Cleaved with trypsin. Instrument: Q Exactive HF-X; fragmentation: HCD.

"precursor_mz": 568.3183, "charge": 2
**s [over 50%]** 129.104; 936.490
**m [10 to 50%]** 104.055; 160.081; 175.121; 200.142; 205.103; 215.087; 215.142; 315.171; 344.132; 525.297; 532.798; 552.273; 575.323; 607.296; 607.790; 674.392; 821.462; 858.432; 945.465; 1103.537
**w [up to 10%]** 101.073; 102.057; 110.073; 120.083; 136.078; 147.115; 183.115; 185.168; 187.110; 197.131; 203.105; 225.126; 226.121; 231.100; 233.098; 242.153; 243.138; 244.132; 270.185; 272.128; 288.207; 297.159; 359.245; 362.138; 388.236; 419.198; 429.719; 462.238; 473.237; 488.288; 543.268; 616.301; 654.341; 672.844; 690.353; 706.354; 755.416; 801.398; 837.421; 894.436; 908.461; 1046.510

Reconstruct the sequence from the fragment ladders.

With a charge of 2+, the precursor at m/z 568.3183 amounts to 1134.622 Da as a neutral molecule.

Series: y; read from: C-terminus; start: water plus a proton (19.018):
y1 175.121: +156.103 = R
y2 288.207: +113.086 = L/I
y3 359.245: +71.038 = A
y4 488.288: +129.043 = E
y5 575.323: +87.035 = S
y6 674.392: +99.069 = V
y7 821.462: +147.070 = F
y8 936.490: +115.028 = D
Step from the final y ion to the whole peptide (MH+): 199.14 = a gap that could be A + K

We read the b series from the N-terminus, starting from a proton (1.007):
b2 200.142: +199.135 = a gap that could be A + K
b3 315.171: +115.029 = D
b4 462.238: +147.067 = F

Sequence with mass gaps: [199.135 Da]DFVSEALR. L = Leu or Ile.

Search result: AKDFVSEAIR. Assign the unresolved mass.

199.135: AK, 199.132 by calculation
Total: 1134.603 Da calculated, 1134.622 Da from the precursor.

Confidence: 0.99
Peak identities: 175.12: y1+; 288.21: y2+; 359.25: y3+; 488.29: y4+; 575.32: y5+; 674.39: y6+; 821.46: y7+; 936.49: y8+; 532.80: y9++; 200.14: b2+; 315.17: b3+; 462.24: b4+; 183.12: b2-NH3+; 297.16: b3-H2O+; 102.06: E immonium; 120.08: F immonium
Another precursor seems to contribute: MTELQGTSGFEHNVR, 3+, precursor 569.28. Ions: 233.10: b2+; 388.24: y3+; 525.30: y4+; 654.34: y5+; 858.43: y7+; 945.47: y8+; 1046.51: y9+; 1103.54: y10+